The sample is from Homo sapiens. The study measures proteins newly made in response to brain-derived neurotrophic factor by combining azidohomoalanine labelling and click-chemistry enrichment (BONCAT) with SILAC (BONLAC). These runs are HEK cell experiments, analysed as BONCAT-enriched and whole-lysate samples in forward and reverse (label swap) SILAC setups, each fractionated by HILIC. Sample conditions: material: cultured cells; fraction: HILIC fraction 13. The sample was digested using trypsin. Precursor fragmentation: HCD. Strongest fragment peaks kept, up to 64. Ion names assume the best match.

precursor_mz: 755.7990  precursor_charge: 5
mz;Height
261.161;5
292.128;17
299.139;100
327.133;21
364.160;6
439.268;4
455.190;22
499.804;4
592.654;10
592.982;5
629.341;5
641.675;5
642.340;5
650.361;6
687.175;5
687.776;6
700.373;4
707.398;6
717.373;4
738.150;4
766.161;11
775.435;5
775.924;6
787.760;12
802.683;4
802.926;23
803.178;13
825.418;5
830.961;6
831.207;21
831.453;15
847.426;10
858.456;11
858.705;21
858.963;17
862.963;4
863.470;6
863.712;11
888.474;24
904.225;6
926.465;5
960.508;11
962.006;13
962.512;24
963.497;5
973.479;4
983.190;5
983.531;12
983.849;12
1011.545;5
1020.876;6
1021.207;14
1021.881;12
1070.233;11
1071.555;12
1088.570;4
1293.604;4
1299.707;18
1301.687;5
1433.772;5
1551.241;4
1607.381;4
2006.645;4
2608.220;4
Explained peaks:
261.161,internal LF
292.128,internal YQ
299.139,a2
327.133,b2
364.160,internal PEH
439.268,internal PNKV
455.190,b3
499.804,y9^2
592.654,y16^3
641.675,y17^3
650.361,y12^2
775.435,y14^2
787.760,y21^3
831.453,y15-NH3^2
888.474,y16^2
926.465,b23^3
962.006,y17^2
962.512,y17^2 isotope
983.190,y26^3
983.531,y26^3 isotope
1011.545,y18^2
1020.876,y27^3
1021.207,y27^3 isotope
1299.707,y12
What it could be:
#1 YYQLFLDSLRDPNKVFPEHIGEDVLRPAMLAK [90%]
Molecular formula: C174H268N44O48S; Theoretical neutral mass: 3773.9603 Da; Backbone bonds with an ion: 11 of 31; Protein: KIF-binding protein (KIFBP, Q96EK5); Organism: Homo sapiens; Precursor neutral mass: 3773.959 Da; Order taken from the database: L4-F5, D7-D11, P12-K14, P17-E18, H19-I20, G21-D23, V24-K32